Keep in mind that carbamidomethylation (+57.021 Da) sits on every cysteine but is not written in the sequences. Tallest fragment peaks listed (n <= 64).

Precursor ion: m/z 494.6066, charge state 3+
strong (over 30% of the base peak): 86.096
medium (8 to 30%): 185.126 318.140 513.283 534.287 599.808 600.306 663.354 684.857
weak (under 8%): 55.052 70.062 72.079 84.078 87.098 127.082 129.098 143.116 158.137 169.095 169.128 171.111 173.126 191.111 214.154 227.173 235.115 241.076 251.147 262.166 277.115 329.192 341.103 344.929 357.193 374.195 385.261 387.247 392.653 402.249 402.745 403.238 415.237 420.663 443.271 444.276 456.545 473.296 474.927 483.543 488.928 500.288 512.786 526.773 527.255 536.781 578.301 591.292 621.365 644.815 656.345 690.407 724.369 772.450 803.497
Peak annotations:
| m/z | ion |
|---|---|
| 329.192 | y3 +PGR |
| 500.288 | y4 +K(carb) |
| 534.287 | y9^2 |
| 599.808 | y10^2 +M |
| 656.345 | y11^2 +I |
| 684.857 | y12^2 +G |
| 171.111 | b2 +IG |
| 415.237 | b4 +IM |
| 591.292 | y10-NH3^2 |
| 143.116 | a2 |
| 488.928 | precursor-NH3^3 |
| 251.147 | int. IH |
| 318.140 | int. PGY |
| 70.062 | imm. P |
| 86.096 | imm. L/I |
| 87.098 | imm. L/I M+1 |
| 600.306 | y10^2 M+1 |
Potential peptides:
  IGIMPGYIHK(carb)PGR (prob. 0.90)
Monoisotopic mass: 1480.7973 Da
Matched intensity: 48%
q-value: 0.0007
Precursor neutral mass: 1480.798 Da
Stretches of unproven order: P5-H9, P11-R13

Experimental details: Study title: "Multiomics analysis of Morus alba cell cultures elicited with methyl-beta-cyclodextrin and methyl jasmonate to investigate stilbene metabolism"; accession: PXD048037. The biological material was derived from Morus alba. Digestion: trypsin. Peptides were fragmented with CID and the spectra were recorded on 6550 iFunnel Q-TOF LC/MS.